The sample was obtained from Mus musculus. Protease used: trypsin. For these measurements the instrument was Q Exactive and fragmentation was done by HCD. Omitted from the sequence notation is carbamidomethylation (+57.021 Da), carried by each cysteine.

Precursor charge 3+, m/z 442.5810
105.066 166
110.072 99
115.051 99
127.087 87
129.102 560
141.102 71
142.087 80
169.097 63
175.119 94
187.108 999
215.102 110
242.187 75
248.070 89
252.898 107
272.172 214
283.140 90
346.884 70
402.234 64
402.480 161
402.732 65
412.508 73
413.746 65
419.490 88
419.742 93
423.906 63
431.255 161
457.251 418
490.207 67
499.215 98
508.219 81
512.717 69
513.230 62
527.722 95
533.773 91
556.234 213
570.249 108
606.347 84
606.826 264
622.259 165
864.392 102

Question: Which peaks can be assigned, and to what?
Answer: y1 +R (175.119); y2 +P (272.172); y4 +GQ (457.251); y9++ (606.826); b2 +LK (242.187); y8-H2O++ (533.773)

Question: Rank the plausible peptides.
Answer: LKQEQK[GG]GQPR 98%

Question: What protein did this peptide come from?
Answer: Deubiquitinating protein VCPIP1 (Vcpip1, Q8CDG3), residues 734 to 743.

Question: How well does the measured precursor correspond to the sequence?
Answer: m/z (calc) = 442.5810; error = 0.0 ppm.

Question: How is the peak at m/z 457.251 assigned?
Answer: The ion at m/z 457.251 is y4, corresponding to the last 4 residues (GQPR), charge 1+.

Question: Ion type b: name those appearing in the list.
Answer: b2.